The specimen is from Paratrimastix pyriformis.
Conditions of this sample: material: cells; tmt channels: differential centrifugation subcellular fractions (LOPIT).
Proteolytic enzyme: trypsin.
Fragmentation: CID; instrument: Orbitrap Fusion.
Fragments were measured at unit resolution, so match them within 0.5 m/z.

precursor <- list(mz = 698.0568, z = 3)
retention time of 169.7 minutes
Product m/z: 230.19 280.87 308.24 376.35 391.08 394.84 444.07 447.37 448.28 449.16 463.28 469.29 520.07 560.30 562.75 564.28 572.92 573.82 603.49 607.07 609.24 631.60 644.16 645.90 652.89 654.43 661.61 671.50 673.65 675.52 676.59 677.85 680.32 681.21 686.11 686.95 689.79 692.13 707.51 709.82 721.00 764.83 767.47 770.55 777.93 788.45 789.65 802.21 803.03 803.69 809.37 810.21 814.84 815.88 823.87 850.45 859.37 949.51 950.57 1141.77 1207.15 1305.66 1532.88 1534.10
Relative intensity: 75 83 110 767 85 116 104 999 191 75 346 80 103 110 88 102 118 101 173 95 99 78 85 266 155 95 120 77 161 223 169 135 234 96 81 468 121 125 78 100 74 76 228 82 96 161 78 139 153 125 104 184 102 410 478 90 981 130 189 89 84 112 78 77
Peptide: YDLAPELFGQAVLDLAK(tmt)
Est. probability: 99%
Other contenders: -
PTMs: a TMT 6/10/11-plex tag on K17
Chemical formula: C95[13C]4H155N20[15N]O28
Theoretical neutral mass: 2091.1455 Da
Bonds covered: 9 of 16
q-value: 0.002
Source protein: Methionine synthase (PAPYR_5128, A0ABQ8UIL1)
Species: Paratrimastix pyriformis
Observed mass: 2091.149 Da
Order not fixed by the main ion series: Y1-A4, E6-L7, G9-A11, D14-L15
Assignments: 280.87 [y3²⁺ or b5²⁺], 376.35 [y1], 394.84 [y5²⁺], 447.37 [y2], 448.28 [y2 isotope], 463.28 [b4], 560.30 [b5], 603.49 [b11²⁺], 645.90 [y10²⁺], 652.89 [b12²⁺], 671.50 [b6-H2O], 675.52 [y4], 692.13 [precursor-H2O³⁺], 709.82 [b13²⁺], 770.55 [y5-H2O], 788.45 [y5], 789.65 [y5 isotope], 815.88 [y13²⁺], 823.87 [b15²⁺], 859.37 [b16²⁺], 949.51 [b8]